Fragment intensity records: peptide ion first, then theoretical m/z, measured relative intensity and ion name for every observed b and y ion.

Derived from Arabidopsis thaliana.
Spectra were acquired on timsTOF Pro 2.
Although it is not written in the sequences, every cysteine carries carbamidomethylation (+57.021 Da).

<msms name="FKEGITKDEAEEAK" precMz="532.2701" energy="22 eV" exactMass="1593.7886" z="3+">
<x>1020.484 919.437 791.342 724.367 676.366 676.315 660.320 595.799 560.288 547.272 510.746 476.235 396.175</x>
<rel>61 60 49 59 19 83 100 79 84 60 60 43 85</rel>
<ann>"y9" "y8" "y7" "y13(2+)" "b6" "y6" "y12(2+)" "y11(2+)" "b10(2+)" "y5" "y9(2+)" "y4" "y7(2+)"</ann>
</msms>

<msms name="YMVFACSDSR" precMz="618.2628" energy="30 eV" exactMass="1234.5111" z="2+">
<x>1072.455 974.375 941.415 842.346 695.278 624.241 612.285 541.248 464.210 394.180 295.111</x>
<rel>27 24 25 22 100 14 26 36 26 38 35</rel>
<ann>"y9" "b8" "y8" "y7" "y6" "y5" "b5" "b4" "y4" "b3" "b2"</ann>
</msms>

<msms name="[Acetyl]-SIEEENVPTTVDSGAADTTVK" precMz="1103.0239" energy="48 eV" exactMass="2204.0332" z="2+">
<x>1461.743 1362.675 1265.622 1063.527 964.458 843.373 762.399 744.305 634.341 630.262 563.304 501.219 448.277 372.177</x>
<rel>27 47 34 13 44 85 52 68 40 43 57 31 59 100</rel>
<ann>"y15" "y14" "y13" "y11" "y10" "b7" "y8" "b6" "y6" "b5" "y5" "b4" "y4" "b3"</ann>
</msms>

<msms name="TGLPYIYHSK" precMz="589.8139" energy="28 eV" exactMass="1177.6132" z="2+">
<x>1020.551 945.483 907.467 810.414 808.424 647.351 645.361 534.267</x>
<rel>44 57 80 73 100 59 23 41</rel>
<ann>"y8" "b8" "y7" "y6" "b7" "y5" "b6" "y4"</ann>
</msms>